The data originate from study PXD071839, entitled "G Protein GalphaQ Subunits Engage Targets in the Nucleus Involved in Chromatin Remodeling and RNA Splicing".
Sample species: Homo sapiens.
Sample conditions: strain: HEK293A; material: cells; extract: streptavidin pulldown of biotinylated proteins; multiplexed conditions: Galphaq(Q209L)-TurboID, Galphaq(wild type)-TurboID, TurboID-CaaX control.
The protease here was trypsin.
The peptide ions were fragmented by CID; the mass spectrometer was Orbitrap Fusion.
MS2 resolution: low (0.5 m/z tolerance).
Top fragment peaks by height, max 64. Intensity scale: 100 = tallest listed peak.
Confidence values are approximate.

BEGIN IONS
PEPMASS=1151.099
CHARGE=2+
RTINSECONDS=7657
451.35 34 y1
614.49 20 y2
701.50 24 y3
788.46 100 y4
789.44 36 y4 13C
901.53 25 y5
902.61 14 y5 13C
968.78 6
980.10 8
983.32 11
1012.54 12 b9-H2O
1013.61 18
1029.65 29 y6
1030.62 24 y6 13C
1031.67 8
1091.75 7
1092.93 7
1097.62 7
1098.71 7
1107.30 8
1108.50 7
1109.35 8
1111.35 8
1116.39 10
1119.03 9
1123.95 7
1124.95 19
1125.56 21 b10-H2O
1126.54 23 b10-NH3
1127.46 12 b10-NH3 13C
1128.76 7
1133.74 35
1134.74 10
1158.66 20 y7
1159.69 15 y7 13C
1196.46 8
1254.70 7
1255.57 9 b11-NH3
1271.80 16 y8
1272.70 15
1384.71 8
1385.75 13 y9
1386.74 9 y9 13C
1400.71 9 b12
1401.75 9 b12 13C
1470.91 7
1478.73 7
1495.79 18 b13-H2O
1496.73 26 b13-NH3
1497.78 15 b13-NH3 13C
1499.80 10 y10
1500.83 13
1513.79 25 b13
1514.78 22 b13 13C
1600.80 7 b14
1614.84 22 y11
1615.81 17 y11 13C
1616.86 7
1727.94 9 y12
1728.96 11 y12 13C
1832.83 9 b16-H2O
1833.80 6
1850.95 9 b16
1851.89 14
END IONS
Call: ELTTEIDNNIEQISSYK[TMTpro] (confidence 99%)
Modified residues: a TMTpro tag on K17; Molecular formula: C93[13C]7H162N22[15N]2O37; Cleavages seen: 12 of 16; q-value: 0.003; Protein: Keratin, type I cytoskeletal 10 (KRT10, P13645); Protein's organism: Homo sapiens; Neutral mass: 2300.183 Da; Order not fixed by the main ion series: E1-E5